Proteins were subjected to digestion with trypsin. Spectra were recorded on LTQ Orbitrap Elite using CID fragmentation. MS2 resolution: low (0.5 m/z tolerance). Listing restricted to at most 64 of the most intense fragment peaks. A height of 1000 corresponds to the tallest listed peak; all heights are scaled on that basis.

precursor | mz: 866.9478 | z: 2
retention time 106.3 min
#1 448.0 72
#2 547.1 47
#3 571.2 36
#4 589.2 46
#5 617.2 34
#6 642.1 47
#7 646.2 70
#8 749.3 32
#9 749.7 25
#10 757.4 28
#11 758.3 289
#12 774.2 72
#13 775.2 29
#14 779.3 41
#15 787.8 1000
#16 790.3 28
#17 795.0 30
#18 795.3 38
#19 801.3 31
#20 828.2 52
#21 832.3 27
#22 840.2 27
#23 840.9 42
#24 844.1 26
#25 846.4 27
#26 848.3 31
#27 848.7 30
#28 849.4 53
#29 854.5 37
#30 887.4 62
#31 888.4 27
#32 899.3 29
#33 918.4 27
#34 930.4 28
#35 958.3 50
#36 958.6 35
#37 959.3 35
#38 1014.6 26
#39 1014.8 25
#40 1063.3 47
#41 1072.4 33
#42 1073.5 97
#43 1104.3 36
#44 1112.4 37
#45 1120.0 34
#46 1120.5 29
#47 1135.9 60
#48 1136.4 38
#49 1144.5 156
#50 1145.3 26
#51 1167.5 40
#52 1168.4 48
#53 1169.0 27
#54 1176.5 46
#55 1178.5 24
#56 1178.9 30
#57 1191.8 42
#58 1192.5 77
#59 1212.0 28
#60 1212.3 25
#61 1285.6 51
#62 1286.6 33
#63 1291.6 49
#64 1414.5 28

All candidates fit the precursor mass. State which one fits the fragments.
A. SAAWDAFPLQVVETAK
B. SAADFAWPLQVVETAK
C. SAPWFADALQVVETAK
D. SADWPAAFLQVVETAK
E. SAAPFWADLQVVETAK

C fits best. b and y ions matched in the spectrum: 11 for A, 11 for B, 15 for C, 12 for D and 11 for E.

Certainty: very high, 99%
Assignments: {"y4": 448.0, "y5 +V": 547.1, "y6 +V": 646.2, "y7 +Q": 774.2, "y8 +L": 887.4, "y9 +A": 958.3, "y10 +D": 1073.5, "y11 +A": 1144.5, "y12 +F": 1291.6, "y14++ +PW": 787.8, "b5": 589.2, "b7 +AD": 775.2, "b9 +AL": 959.3, "b12 +QVV": 1285.6, "b13 +E": 1414.5, "b5-H2O": 571.2, "b6-H2O": 642.1, "b8-H2O": 828.2, "b11-H2O": 1168.4, "b7-NH3 or b14++": 758.3, "y8 13C": 888.4, "y11 13C": 1145.3, "b12 13C": 1286.6}